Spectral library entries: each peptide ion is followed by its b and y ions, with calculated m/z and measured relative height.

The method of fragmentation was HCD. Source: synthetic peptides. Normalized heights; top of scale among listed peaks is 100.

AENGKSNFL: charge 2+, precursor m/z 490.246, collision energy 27
132.1019 29 y(1)
201.0870 67 b(2)
279.1703 14 y(2)
315.1299 5 b(3)
351.1643 2 b(7)++
372.1514 2 b(4)
390.2060 3 y(7)++
424.6985 5 b(8)++
454.7273 2 y(8)++
480.2453 1 y(4)
500.2463 2 b(5)
587.2784 1 b(6)
608.3402 6 y(5)
665.3617 25 y(6)
701.3213 27 b(7)
779.4046 100 y(7)
848.3897 28 b(8)
908.4472 3 y(8)

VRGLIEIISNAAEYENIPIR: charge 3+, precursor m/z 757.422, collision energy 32
175.1190 17 y(1)
385.2558 100 y(3)
391.2502 13 b(7)++
447.7922 8 b(8)++
491.3082 4 b(9)++
498.3398 12 y(4)
539.3664 4 b(5)
548.3297 3 b(10)++
583.8482 36 b(11)++
612.3828 29 y(5)
668.4090 45 b(6)
683.8881 3 b(13)++
741.4254 39 y(6)
781.4930 67 b(7)
894.5771 31 b(8)
904.4887 57 y(7)
943.5045 4 b(17)++
981.6091 14 b(9)
1033.5312 49 y(8)
1095.6521 12 b(10)
1104.5684 50 y(9)
1166.6892 4 b(11)
1175.6055 15 y(10)
1237.7263 11 b(12)
1289.6484 7 y(11)
1366.7689 9 b(13)
1376.6804 10 y(12)

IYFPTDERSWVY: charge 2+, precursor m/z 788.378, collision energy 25
182.0812 5 y(1)
277.1547 69 b(2)
281.1496 6 y(2)
424.2231 16 b(3)
467.2289 1 y(3)
521.2758 1 b(4)
555.2667 1 b(9)++
576.7697 39 y(9)++
622.3235 1 b(5)
648.3064 4 b(10)++
650.3038 68 y(10)++
697.8406 5 b(11)++
710.3621 2 y(5)
731.8355 1 y(11)++
737.3505 1 b(6)
839.4046 6 y(6)
954.4316 4 y(7)
1022.4942 1 b(8)
1055.4792 7 y(8)
1109.5262 2 b(9)
1152.5320 100 y(9)
1295.6055 5 b(10)
1299.6005 29 y(10)
1394.6740 2 b(11)
1462.6637 3 y(11)

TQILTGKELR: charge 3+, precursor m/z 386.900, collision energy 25
175.1190 6 y(1)
230.1135 39 b(2)
273.1739 2 y(4)++
288.2030 20 y(2)
301.6847 7 y(5)++
343.1976 7 b(3)
352.2085 48 y(6)++
408.7505 50 y(7)++
417.2456 17 y(3)
456.2816 16 b(4)
465.2926 100 y(8)++
529.3218 22 y(9)++
545.3406 4 y(4)
557.3293 2 b(5)
602.3621 26 y(5)
703.4097 61 y(6)
816.4938 18 y(7)